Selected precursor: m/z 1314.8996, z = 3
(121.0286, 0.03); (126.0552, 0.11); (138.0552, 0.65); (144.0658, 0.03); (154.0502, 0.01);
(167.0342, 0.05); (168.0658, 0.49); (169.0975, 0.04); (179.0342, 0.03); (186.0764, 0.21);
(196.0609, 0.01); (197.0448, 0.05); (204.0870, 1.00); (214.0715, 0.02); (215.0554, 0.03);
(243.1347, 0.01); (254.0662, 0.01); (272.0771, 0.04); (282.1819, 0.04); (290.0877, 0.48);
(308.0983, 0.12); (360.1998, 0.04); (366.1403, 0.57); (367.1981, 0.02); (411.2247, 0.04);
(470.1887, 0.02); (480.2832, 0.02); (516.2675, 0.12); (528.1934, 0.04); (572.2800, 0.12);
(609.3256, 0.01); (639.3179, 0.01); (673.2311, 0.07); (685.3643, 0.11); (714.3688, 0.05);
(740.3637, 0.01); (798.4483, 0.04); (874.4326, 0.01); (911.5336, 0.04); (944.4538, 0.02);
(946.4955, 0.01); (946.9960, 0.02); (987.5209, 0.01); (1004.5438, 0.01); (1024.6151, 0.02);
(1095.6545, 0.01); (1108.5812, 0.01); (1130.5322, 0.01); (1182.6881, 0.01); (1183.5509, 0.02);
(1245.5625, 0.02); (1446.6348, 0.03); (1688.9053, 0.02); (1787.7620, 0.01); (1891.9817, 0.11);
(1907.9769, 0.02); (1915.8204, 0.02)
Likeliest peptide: YTGN[+2253.7776]ASALLILPDQGR (90%)
Modifications: an N-glycan of composition HexNAc4Hex7NeuGc1 on N4; Chemical formula: C159H260N26O88; Monoisotopic mass: 3941.6669 Da; Error: +2.5 ppm; Cleavages seen: 8 of 15; Source protein: Serine protease inhibitor A3K (Serpina3k, P07759); Residues: 267-282; Protein's organism: Mus musculus; Neutral mass: 3941.677 Da; Residues the ladder does not order: Y1-A5, P12-D13, Q14-R16
Peak assignments:
(121.0286, 0.03) = none; (126.0552, 0.11) = none; (138.0552, 0.65) = HexNAc fragment; (144.0658, 0.03) = HexNAc fragment; (154.0502, 0.01) = none;
(167.0342, 0.05) = none; (168.0658, 0.49) = HexNAc-2H2O; (169.0975, 0.04) = none; (179.0342, 0.03) = none; (186.0764, 0.21) = HexNAc-H2O;
(196.0609, 0.01) = none; (197.0448, 0.05) = none; (204.0870, 1.00) = HexNAc; (214.0715, 0.02) = none; (215.0554, 0.03) = none;
(243.1347, 0.01) = none; (254.0662, 0.01) = none; (272.0771, 0.04) = none; (282.1819, 0.04) = none; (290.0877, 0.48) = NeuGc-H2O;
(308.0983, 0.12) = NeuGc; (360.1998, 0.04) = y3; (366.1403, 0.57) = HexHexNAc; (367.1981, 0.02) = none; (411.2247, 0.04) = none;
(470.1887, 0.02) = none; (480.2832, 0.02) = none; (516.2675, 0.12) = none; (528.1934, 0.04) = Hex2HexNAc; (572.2800, 0.12) = y5;
(609.3256, 0.01) = none; (639.3179, 0.01) = none; (673.2311, 0.07) = none; (685.3643, 0.11) = y6; (714.3688, 0.05) = none;
(740.3637, 0.01) = none; (798.4483, 0.04) = y7; (874.4326, 0.01) = b9-NH3; (911.5336, 0.04) = y8; (944.4538, 0.02) = none;
(946.4955, 0.01) = Y1 2+; (946.9960, 0.02) = Y1 2+ 13C; (987.5209, 0.01) = b10-NH3; (1004.5438, 0.01) = b10; (1024.6151, 0.02) = y9;
(1095.6545, 0.01) = y10; (1108.5812, 0.01) = none; (1130.5322, 0.01) = none; (1182.6881, 0.01) = y11; (1183.5509, 0.02) = none;
(1245.5625, 0.02) = none; (1446.6348, 0.03) = none; (1688.9053, 0.02) = Y0; (1787.7620, 0.01) = none; (1891.9817, 0.11) = Y1;
(1907.9769, 0.02) = none; (1915.8204, 0.02) = none

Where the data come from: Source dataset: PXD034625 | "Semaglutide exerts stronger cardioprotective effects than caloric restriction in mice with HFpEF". Origin (species): Mus musculus. The sample: material: blood plasma. Digestion of the proteins employed trypsin. Fragmented by HCD.